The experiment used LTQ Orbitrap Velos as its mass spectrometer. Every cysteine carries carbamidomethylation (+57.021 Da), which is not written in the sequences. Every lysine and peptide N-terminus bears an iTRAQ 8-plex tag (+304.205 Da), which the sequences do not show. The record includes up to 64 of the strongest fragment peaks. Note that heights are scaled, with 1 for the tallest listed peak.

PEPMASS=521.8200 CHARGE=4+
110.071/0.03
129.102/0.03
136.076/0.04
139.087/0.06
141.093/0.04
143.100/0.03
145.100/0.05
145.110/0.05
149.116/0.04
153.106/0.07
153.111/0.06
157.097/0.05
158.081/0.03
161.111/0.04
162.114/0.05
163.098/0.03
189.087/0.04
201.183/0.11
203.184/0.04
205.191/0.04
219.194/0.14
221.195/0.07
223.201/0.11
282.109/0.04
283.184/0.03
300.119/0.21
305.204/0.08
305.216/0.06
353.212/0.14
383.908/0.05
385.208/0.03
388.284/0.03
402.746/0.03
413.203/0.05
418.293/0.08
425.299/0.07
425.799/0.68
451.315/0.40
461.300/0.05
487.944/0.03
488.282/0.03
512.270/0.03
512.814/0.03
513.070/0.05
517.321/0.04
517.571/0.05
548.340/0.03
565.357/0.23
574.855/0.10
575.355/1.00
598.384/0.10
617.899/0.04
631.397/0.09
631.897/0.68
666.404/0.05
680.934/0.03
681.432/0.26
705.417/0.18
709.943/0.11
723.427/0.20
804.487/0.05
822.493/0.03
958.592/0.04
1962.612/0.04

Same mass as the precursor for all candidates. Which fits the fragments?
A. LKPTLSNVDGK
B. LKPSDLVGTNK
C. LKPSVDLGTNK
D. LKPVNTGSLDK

Candidate B.

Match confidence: confident
Ion assignments: 451.315 -> y1 | 565.357 -> y2 | 283.184 -> y2^2 | 666.404 -> y3 | 723.427 -> y4 | 822.493 -> y5 | 418.293 -> b1 | 425.799 -> b2^2 | 575.355 -> b5^2 | 631.897 -> b6^2 | 681.432 -> b7^2 | 709.943 -> b8^2 | 705.417 -> y4-H2O | 353.212 -> y4-H2O^2 | 804.487 -> y5-H2O | 402.746 -> y5-H2O^2 | 517.321 -> precursor-H2O^4 | 517.571 -> precursor-NH3^4 | 129.102 -> VG-CO internal | 157.097 -> VG internal | 282.109 -> PSD-H2O internal | 300.119 -> PSD internal | 385.208 -> DLVG internal | 413.203 -> PSDL internal | 512.270 -> PSDLV internal | 305.216 -> whole tag